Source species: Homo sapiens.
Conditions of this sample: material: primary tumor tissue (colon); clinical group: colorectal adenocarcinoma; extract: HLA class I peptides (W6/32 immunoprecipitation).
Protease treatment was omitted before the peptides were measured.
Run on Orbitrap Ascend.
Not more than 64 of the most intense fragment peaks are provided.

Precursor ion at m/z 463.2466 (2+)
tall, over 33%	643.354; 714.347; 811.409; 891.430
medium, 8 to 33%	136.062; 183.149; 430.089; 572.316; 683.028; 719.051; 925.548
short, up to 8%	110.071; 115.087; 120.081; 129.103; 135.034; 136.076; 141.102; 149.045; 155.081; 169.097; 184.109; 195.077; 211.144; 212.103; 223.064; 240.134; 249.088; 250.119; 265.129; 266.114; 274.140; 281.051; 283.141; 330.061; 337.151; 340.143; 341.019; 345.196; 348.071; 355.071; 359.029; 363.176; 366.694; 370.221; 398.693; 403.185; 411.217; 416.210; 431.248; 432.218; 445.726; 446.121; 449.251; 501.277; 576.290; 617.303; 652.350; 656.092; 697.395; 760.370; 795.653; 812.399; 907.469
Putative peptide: NPAAARAPSA - very strong, 99%
Modifications: none
Theoretical neutral mass: 924.4777 Da
Error: +1.0 ppm
Intensity explained: 21%
Bonds covered: 5 of 9
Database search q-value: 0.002
From protein: Treacle protein (TCOF1, Q13428)
Position in protein: 793-802
Organism: Homo sapiens
Order not shown by the fragments: N1-P2, R6-A7, P8-A10
Explained peaks: 184.109 = a2 | 195.077 = b2-NH3 | 212.103 = b2 | 240.134 = PAA internal | 265.129 = b3-H2O | 266.114 = b3-NH3 | 274.140 = y3 | 283.141 = b3 | 337.151 = b4-NH3 | 366.694 = b8-NH3 2+ | 370.221 = AAAR internal | 501.277 = y5 | 572.316 = y6 | 643.354 = y7 | 652.350 = b7